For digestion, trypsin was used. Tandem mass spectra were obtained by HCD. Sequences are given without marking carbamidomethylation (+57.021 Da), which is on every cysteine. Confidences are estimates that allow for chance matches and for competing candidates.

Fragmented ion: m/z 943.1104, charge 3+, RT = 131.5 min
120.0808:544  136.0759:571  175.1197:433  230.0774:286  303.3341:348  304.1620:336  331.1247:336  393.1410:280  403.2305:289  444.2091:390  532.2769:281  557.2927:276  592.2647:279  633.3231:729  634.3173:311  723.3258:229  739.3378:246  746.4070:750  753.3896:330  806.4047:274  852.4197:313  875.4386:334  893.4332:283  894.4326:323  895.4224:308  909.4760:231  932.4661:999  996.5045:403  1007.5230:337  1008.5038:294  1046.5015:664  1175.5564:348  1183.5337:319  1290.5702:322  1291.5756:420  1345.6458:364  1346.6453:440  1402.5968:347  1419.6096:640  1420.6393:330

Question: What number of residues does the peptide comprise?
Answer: A total of 24 residues.

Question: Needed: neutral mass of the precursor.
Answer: Evaluating 3 × (m/z − 1.00728) gives 2826.309 Da.

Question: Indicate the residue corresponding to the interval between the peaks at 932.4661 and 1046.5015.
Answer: The gap comes to 114.0354. The residue that fits is asparagine (N), residue mass 114.0429.

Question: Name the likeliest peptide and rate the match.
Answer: LTDDFFISNELIEDENGELTEVER [0.99]

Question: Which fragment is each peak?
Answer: 175.1197 is y1 +R, 304.1620 is y2 +E, 403.2305 is y3 +V, 532.2769 is y4 +E, 633.3231 is y5 +T, 746.4070 is y6 +L, 875.4386 is y7 +E, 932.4661 is y8 +G, 1046.5015 is y9 +N, 1175.5564 is y10 +E, 1290.5702 is y11 +D, 1419.6096 is y12 +E, 592.2647 is b5, 739.3378 is b6 +F, 852.4197 is b7 +I, 1402.5968 is y12-NH3, 1183.5337 is y20-NH3++, 331.1247 is int. SNE, 444.2091 is int. ISNE, 120.0808 is imm F, 1291.5756 is y11 iso1

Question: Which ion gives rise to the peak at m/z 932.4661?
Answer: m/z 932.4661: y8, the last 8 residues (GELTEVER), charge 1+.

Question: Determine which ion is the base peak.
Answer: m/z 932.4661, ion y8, the last 8 residues (GELTEVER), charge 1+.

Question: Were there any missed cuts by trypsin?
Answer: No.

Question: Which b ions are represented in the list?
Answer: b5, b6 and b7.